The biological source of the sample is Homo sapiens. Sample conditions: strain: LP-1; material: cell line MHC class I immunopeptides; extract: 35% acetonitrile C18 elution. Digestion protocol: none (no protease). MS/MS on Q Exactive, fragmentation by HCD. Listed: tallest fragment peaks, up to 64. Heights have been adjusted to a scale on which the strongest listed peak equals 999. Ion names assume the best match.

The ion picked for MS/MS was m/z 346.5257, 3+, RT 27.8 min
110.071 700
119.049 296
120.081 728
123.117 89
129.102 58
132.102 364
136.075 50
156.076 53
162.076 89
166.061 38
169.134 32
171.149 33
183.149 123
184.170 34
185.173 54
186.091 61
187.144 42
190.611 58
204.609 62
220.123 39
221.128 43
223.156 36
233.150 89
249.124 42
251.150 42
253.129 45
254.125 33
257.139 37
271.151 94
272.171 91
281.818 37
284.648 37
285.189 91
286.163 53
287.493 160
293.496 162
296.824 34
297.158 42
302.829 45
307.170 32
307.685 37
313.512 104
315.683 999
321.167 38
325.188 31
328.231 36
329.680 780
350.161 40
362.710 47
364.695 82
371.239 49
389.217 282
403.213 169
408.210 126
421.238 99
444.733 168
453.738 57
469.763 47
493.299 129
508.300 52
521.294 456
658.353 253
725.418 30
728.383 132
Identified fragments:
110.07 imm(H)
120.08 imm(F)
132.10 y1
204.61 b3(2+)
221.13 FT-CO internal
223.16 HL-CO internal
233.15 y2
249.12 FT internal
251.15 HL internal
254.13 b2-NH3
271.15 b2
315.68 y5(2+)
321.17 b5-NH3(2+)
329.68 b5(2+)
403.21 b6(2+)
408.21 b3
444.73 b7-H2O(2+)
453.74 b7(2+)
493.30 a4
521.29 b4
658.35 b5
Likeliest peptide: NRHLHFTL 99%
Chemical formula: C47H72N16O11
Calculated mass: 1036.5566 Da
Precursor error: -1.3 ppm
Intensity explained: 64%
Order not shown by the fragments: N1-R2